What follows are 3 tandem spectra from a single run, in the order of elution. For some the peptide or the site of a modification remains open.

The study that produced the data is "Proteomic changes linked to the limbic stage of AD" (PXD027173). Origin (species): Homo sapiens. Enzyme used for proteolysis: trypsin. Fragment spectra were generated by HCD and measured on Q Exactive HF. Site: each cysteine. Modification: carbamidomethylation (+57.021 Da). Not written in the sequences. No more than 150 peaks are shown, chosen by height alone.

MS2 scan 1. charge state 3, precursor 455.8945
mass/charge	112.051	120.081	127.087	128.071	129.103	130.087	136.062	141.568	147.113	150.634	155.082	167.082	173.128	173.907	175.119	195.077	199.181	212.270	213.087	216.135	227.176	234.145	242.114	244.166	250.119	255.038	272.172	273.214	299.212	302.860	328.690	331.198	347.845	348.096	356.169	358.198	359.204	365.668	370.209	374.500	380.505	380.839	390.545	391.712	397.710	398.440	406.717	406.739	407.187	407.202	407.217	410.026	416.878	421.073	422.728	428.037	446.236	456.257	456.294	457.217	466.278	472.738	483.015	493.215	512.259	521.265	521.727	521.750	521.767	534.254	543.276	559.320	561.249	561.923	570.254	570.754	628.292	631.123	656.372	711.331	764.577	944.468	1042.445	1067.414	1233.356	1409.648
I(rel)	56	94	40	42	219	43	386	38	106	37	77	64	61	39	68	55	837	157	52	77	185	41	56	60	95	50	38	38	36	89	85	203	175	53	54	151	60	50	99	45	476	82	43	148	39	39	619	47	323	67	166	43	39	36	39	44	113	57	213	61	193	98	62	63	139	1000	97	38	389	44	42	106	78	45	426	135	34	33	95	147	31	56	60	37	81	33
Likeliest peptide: IIPGSKEET(ph)PSK
Confidence in the match: 85%
Could also be: IIPGS(ph)KEETPSK, probability 15%
Ion assignments (best match):
y(10)-98^2 521.265
a(2) 199.181
y(10)^3 380.505
y(10)^2 570.254
y(10)-98^2 M+1 521.767
y(1)-18 129.103
y(3) 331.198
b(2) 227.176
y(10)^2 M+1 570.754
y(1) 147.113
int PGSK 370.209
y(9)-98^2 472.738
y(9)^2 521.727
y(10)^3 M+1 380.839
y(10)-18^2 561.249
y(2)-18 216.135
y(8)^2 493.215
y(9) 1042.445
y(9)-98 944.468
int PGS 242.114
y(1)-17 130.087
y(5)-98 543.276
y(2) 234.145
int PGSKEE 628.292

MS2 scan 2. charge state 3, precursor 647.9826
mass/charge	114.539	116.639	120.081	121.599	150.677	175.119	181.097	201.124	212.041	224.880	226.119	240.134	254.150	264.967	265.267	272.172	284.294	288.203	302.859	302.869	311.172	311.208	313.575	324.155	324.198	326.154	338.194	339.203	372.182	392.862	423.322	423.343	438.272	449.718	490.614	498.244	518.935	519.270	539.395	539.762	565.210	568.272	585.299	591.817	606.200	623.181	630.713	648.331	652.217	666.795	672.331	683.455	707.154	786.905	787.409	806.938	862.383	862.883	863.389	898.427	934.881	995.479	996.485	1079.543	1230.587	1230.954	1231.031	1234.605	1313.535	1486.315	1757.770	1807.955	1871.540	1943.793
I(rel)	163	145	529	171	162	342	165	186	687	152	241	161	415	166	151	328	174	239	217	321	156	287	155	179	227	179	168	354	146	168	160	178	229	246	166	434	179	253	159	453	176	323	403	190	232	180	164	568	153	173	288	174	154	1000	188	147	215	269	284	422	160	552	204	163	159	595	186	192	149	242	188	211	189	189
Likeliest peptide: ASLPAGLVGT(ph)PPESPSEPR
Confidence in the match: 99%
Could also be: -
Ion assignments:
y(16)-98^2 786.905
y(9) 995.479
y(10)-98^2 539.762
y(9)^2 498.244
y(8) 898.427
b(3)-18 254.150
y(5) 585.299
int LPAG 339.203
y(1) 175.119
y(2) 272.172
y(5)-17 568.272
y(6) 672.331
y(8)^2 449.718
int PAG 226.119
int PAGLV 438.272
y(9) M+1 996.485
y(12)-98 1234.605
y(16)-98^2 M+1 787.409
int PPE 324.155
y(12)^2 666.795

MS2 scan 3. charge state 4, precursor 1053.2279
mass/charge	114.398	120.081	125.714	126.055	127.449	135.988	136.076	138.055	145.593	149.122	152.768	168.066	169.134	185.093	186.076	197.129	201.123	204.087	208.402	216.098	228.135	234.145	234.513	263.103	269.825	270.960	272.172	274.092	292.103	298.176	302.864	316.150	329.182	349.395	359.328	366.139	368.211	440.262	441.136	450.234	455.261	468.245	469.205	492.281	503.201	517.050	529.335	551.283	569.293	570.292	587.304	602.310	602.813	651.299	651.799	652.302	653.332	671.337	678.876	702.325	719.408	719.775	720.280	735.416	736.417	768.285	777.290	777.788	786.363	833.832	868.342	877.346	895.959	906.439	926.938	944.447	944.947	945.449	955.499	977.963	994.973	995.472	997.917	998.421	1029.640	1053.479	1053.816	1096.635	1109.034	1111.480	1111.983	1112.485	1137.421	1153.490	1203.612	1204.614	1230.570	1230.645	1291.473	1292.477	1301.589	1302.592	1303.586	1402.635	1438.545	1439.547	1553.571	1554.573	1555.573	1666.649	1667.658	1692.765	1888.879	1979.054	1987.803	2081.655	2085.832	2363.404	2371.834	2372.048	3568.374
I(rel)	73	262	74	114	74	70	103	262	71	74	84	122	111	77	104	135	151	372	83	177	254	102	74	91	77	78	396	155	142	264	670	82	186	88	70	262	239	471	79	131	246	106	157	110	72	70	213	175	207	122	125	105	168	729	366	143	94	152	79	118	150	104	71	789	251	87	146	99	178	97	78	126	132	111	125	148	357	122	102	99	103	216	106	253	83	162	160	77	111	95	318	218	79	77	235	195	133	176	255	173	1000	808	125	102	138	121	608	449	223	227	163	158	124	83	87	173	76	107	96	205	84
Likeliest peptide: VGVAQDTDDCDDFDISQLNLTPVTSTTPSTNS(ph)PPTPAPR
Confidence in the match: 45%
Could also be: VGVAQDTDDCDDFDISQLNLTPVTSTTPST(ph)NSPPTPAPR, probability 25%; VGVAQDTDDCDDFDISQLNLTPVTSTTPS(ph)TNSPPTPAPR, probability 20%
Ion assignments (best match):
y(12) 1301.589
y(12) M+1 1302.592
y(7) 735.416
y(12)^2 651.299
b(14) 1553.571
y(4) 440.262
b(14) M+1 1554.573
y(2) 272.172
y(12)^2 M+1 651.799
int TPV 298.176
Imm-F 120.081
b(12) 1291.473
int GVA 228.135
y(7) M+1 736.417
b(5) 455.261
y(7)^2 368.211
y(12)-98 1203.612
b(15) 1666.649
b(14) M+2 1555.573
y(19)^2 M+1 995.472
y(12)-98 M+1 1204.614
int ISQ 329.182
b(8) 786.363
b(12) M+1 1292.477
b(15) M+1 1667.658
b(7) 671.337
y(18)^2 944.447
y(12)^2 M+2 652.302
b(13) 1438.545
y(12) M+2 1303.586
int PVTSTT 587.304
b(13) M+1 1439.547
y(12)-98^2 602.310
y(19)^2 994.973
y(13) 1402.635
b(7)-18 653.332
int DIS 316.150